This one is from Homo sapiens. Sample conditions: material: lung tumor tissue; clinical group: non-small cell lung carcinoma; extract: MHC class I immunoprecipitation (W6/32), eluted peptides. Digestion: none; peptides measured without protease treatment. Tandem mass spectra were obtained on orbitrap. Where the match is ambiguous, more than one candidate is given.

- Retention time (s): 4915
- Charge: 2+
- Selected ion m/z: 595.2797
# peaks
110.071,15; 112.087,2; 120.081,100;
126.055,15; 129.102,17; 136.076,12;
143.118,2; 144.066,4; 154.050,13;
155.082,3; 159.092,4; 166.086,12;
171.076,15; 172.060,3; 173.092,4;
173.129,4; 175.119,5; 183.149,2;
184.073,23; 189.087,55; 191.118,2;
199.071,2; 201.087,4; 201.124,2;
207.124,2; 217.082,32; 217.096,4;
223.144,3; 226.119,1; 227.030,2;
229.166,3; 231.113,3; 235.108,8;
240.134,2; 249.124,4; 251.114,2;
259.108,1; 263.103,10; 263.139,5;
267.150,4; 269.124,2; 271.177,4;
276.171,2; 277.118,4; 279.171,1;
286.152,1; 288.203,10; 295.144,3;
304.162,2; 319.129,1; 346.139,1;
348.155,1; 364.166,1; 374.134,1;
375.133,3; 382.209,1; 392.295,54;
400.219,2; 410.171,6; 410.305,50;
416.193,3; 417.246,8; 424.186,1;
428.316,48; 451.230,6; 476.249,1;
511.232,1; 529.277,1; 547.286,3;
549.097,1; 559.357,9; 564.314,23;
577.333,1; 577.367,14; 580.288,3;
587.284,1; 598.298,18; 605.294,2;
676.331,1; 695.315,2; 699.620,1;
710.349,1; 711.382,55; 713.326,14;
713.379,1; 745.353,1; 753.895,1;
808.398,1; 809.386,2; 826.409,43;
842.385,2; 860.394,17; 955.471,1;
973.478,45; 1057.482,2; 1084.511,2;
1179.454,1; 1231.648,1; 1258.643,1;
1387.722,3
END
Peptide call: SEFDFFERL [0.99]
Modifications: none
Theoretical neutral mass: 1188.5451 Da
Mass error: -0.2 ppm
Cleavages seen: 6 of 8
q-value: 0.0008
Observed mass: 1188.545 Da
Order not shown by the fragments: S1-E2, R8-L9
Matched peaks:
288.203	y2
417.246	y3
564.314	y4
711.382	y5
826.409	y6
973.478	y7
217.082	b2
271.177	y2-17
400.219	y3-17
547.286	y4-17
808.398	y6-18
809.386	y6-17
955.471	y7-18
1084.511	y8-18
199.071	b2-18
346.139	b3-18
189.087	a2
235.108	int FD-28
249.124	int EF-28
259.108	int EF-18
263.103	int FD
267.150	int FF-28
277.118	int EF
286.152	int ER
295.144	int FF
410.171	int FDF
424.186	int FFE
580.288	int FFER
112.087	R-17 immonium
120.081	F immonium